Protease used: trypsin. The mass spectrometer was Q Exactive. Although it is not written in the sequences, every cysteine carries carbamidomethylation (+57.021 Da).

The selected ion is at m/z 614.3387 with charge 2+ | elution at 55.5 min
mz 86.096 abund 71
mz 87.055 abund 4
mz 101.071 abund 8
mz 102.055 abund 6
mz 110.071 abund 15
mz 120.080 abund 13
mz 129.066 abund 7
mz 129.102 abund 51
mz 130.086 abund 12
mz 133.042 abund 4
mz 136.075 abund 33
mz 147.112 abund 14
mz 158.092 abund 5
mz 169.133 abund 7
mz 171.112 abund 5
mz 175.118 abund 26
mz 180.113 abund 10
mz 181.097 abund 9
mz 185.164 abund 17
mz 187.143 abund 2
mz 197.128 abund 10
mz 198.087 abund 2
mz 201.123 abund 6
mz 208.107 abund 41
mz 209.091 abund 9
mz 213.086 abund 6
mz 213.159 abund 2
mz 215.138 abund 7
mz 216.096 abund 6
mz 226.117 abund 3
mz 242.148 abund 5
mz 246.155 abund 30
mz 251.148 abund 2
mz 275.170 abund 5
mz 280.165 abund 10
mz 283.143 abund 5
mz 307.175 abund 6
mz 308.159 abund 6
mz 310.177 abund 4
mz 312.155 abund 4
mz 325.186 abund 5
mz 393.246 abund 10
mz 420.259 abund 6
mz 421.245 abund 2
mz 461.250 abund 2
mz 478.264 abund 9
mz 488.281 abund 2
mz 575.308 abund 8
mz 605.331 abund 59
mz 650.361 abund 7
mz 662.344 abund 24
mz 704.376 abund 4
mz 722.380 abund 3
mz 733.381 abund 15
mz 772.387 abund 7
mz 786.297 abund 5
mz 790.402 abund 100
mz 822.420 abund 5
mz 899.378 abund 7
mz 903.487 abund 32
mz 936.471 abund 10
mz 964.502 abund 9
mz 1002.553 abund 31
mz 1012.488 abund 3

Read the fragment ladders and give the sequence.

The precursor m/z of 614.3387 at charge 2+ translates to a neutral mass of 1226.663 Da.

y series, reading in from the C-terminus, initial value water plus a proton (19.018):
y1 175.118: +156.100 = R
y2 246.155: +71.037 = A
y4 488.281: +242.126 = a gap consistent with E + L/I, or K + N
y5 575.308: +87.027 = S
y6 662.344: +87.036 = S
y7 733.381: +71.037 = A
y8 790.402: +57.021 = G
y9 903.487: +113.085 = L/I
y10 1002.553: +99.066 = V
The whole peptide (MH+) lies 225.12 above the last y ion, matching a gap consistent with P + Q

b series, reading in from the N-terminus, initial value a proton (1.007):
b2 226.117: +225.110 = a gap consistent with P + Q
b3 325.186: +99.069 = V

So far the sequence reads <gap 225.110>VLGASS<gap 242.126>AR, with masses in place of the unread parts. L = Leu or Ile.

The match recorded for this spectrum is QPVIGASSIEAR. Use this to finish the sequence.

225.110 = QP (calculated 225.111)
242.126 = IE (calculated 242.127)
Whole peptide: calculated 1226.662 Da, measured 1226.663.

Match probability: 0.99
Matched peaks: [(175.118, "y1"), (246.155, "y2"), (488.281, "y4"), (575.308, "y5"), (662.344, "y6"), (733.381, "y7"), (790.402, "y8"), (903.487, "y9"), (1002.553, "y10"), (226.117, "b2"), (325.186, "b3"), (158.092, "y1-NH3"), (772.387, "y8-H2O"), (208.107, "b2-H2O"), (209.091, "b2-NH3"), (307.175, "b3-H2O"), (308.159, "b3-NH3"), (420.259, "b4-H2O"), (421.245, "b4-NH3"), (478.264, "b5-NH3"), (722.380, "b8-H2O"), (964.502, "b10-H2O"), (101.071, "a1"), (605.331, "prec-H2O++"), (129.066, "internal GA"), (169.133, "internal PV-CO"), (171.112, "internal IG"), (185.164, "internal VI-CO"), (197.128, "internal PV"), (198.087, "internal GAS-H2O"), (201.123, "internal SI"), (213.159, "internal VI"), (216.096, "internal GAS"), (242.148, "internal IGA"), (86.096, "imm(L/I)"), (102.055, "imm(E)")]